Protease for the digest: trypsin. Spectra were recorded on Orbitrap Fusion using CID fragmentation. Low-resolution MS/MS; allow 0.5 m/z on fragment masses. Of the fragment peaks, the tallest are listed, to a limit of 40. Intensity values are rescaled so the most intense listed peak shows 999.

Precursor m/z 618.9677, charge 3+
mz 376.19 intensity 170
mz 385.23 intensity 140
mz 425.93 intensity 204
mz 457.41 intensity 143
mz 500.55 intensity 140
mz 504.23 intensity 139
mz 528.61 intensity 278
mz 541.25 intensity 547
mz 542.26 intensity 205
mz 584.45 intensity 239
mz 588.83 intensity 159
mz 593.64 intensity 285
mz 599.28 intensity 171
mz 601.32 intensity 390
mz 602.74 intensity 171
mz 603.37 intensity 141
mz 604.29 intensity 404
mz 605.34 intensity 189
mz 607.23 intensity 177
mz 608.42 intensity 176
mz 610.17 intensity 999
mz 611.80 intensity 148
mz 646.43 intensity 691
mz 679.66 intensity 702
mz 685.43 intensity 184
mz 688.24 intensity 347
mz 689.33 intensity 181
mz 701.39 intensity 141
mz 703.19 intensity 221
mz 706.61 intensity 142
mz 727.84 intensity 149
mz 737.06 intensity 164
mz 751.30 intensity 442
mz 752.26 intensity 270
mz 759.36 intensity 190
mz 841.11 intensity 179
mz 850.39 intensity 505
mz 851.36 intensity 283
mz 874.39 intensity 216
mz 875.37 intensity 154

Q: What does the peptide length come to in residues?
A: 14 residues.

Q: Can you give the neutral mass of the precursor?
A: The calculation (m/z − 1.00728) × 3 returns 1853.881 Da.

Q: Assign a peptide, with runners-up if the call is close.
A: (+229.16)-C(+57.02)DVFVMDAFGTAHR
Posterior probability: 0.99

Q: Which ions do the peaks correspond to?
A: y5 (541.25) | y5 13C (542.26) | b8²⁺ (584.45) | b3 (604.29) | b3 13C (605.34) | y6 (688.24) | y6 13C (689.33) | b11-H2O²⁺ (727.84) | b11²⁺ (737.06) | b4 (751.30) | b4 13C (752.26) | y7 (759.36) | b13²⁺ (841.11) | b5 (850.39) | b5 13C (851.36) | y8 (874.39) | y8 13C (875.37)